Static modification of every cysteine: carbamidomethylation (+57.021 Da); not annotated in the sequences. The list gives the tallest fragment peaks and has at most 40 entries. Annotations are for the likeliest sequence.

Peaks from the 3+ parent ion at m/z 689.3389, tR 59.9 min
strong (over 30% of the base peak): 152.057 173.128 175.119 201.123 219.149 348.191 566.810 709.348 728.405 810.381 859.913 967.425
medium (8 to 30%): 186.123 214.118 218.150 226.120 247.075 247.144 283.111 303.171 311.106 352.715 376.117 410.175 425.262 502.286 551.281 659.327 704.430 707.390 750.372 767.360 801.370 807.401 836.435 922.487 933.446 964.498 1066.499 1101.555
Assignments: 173.128 [a2]; 810.381 [y16^2]; 201.123 [b2]; 175.119 [y1]; 219.149 [internal FV-28]; 709.348 [y14^2]; 859.913 [y17^2]; 348.191 [b3]; 707.390 [y7]; 964.498 [y9]; 836.435 [y8]; 933.446 [y18^2]; 551.281 [y10^2]; 801.370 [y16-18^2]; 1101.555 [y10]; 226.120 [internal GPA]; 247.144 [internal FV]; 425.262 [y3]; 750.372 [b7]
Rank 1: SLFVSDTGGTHQEGGPAHIR [0.99]
Modified residues: none
Molecular formula: C88H136N28O30
Precursor mass error: -1.4 ppm
Intensity explained: 61%
Source protein: Gluconolactonase, putative (SPOA0241, Q5LKY8)
Protein positions: 193-212
Order not fixed by the main ion series: S1-L2, S5-D6, G8-T10, G14-A17, H18-I19

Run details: Organisms in this study: Alteromonas macleodii and Ruegeria pomeroyi DSS-3. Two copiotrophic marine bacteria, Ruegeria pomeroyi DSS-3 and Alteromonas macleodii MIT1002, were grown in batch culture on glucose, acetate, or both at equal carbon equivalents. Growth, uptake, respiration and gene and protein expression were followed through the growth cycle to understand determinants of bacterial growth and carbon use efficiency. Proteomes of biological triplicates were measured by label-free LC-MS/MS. Experimental condition: strain: DSS-3; material: cells; medium: glucose + acetate. Enzyme used for proteolysis: trypsin. Instrument for these spectra: Orbitrap Fusion.